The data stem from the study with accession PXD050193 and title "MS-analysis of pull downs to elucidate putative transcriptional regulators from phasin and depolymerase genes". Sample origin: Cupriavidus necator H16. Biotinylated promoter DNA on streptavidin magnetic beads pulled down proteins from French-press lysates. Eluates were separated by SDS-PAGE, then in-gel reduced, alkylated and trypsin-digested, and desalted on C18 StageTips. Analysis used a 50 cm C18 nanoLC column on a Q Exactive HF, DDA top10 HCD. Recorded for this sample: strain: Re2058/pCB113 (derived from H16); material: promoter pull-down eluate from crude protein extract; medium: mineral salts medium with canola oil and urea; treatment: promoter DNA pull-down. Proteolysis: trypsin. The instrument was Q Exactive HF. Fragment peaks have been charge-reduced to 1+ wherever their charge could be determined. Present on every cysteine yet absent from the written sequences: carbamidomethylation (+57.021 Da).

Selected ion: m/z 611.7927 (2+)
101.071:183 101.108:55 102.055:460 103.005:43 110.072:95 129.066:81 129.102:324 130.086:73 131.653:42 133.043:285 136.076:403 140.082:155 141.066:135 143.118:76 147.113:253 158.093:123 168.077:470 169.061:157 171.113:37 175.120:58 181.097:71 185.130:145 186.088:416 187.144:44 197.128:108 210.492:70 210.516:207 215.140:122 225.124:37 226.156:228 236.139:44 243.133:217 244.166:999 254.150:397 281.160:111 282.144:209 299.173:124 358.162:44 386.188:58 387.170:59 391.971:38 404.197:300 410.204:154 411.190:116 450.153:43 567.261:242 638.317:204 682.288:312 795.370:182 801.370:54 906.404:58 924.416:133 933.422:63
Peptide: QGIEIDYCPK (99%)
Modifications: only the fixed ones; Chemical formula: C53H83N13O18S; Precursor error: +0.7 ppm; Species: Cupriavidus necator
What each peak is:
- 147.11: y1
- 244.17: y2
- 404.20: y3
- 567.26: y4
- 682.29: y5
- 795.37: y6
- 924.42: y7
- 186.09: b2
- 299.17: b3
- 129.10: y1-H2O
- 130.09: y1-NH3
- 226.16: y2-H2O
- 386.19: y3-H2O
- 387.17: y3-NH3
- 906.40: y7-H2O
- 168.08: b2-H2O
- 169.06: b2-NH3
- 281.16: b3-H2O
- 282.14: b3-NH3
- 410.20: b4-H2O
- 411.19: b4-NH3
- 638.32: b6-H2O
- 101.07: a1
- 158.09: a2
- 143.12: int GI-CO
- 171.11: int GI
- 215.14: int IE-CO
- 225.12: int IE-H2O
- 243.13: int IE
- 358.16: int EID
- 101.11: immonium K
- 102.06: immonium E
- 133.04: immonium C(cam)
- 136.08: immonium Y